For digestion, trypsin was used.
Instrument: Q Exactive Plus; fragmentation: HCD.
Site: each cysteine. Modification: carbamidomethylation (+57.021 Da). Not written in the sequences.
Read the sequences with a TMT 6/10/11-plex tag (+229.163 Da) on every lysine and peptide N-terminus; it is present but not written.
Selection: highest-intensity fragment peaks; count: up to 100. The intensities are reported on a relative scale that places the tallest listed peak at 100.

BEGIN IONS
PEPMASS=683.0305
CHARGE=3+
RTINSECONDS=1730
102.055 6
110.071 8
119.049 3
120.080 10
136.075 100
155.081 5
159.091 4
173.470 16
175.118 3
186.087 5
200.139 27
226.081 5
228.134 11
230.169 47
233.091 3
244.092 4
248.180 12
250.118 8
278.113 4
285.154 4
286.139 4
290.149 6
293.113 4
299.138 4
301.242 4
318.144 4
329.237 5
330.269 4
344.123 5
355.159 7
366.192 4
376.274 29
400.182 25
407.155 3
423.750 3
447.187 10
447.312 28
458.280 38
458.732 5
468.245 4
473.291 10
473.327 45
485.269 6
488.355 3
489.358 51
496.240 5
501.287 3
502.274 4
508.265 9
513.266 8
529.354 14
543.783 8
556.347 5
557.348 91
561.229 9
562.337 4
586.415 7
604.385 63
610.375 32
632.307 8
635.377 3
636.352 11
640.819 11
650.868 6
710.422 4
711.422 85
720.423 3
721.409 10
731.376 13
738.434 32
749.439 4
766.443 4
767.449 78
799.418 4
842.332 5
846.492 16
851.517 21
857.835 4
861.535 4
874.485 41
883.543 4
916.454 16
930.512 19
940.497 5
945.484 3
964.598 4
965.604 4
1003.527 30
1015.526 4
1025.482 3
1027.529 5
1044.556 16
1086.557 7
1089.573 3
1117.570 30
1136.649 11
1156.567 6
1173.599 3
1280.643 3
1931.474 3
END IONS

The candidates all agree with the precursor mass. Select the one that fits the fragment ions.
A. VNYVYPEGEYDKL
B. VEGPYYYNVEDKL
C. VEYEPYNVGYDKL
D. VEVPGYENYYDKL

D, sequence VEVPGYENYYDKL. The matched b and y ions number 5 for A, 4 for B, 6 for C and 14 for D.

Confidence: confident
Peaks accounted for: 136.075 (immonium Y); 557.348 (b3); 711.422 (b5); 767.449 (y4); 604.385 (y3); 489.358 (y2); 230.169 (intact tag); 874.485 (b6); 458.280 (b2); 1117.570 (b8); 1003.527 (b7); 930.512 (y5); 846.492 (a6); 1044.556 (y6); 529.354 (a3); 636.352 (internal YDK); 473.291 (internal DK); 447.187 (internal PGYE); 561.229 (internal PGYEN); 250.118 (internal NY-CO); 1156.567 (y7-NH3); 102.055 (immonium E); 155.081 (internal PG); 226.081 (internal EN-H2O); 1027.529 (y6-NH3); 329.237 (b1); 293.113 (internal YE); 318.144 (internal PGY); 749.439 (y4-H2O); 278.113 (internal NY); 244.092 (internal EN); 799.418 (internal YYDK); 301.242 (a1); 407.155 (internal YEN); 1173.599 (y7); 1089.573 (a8); 1280.643 (b9)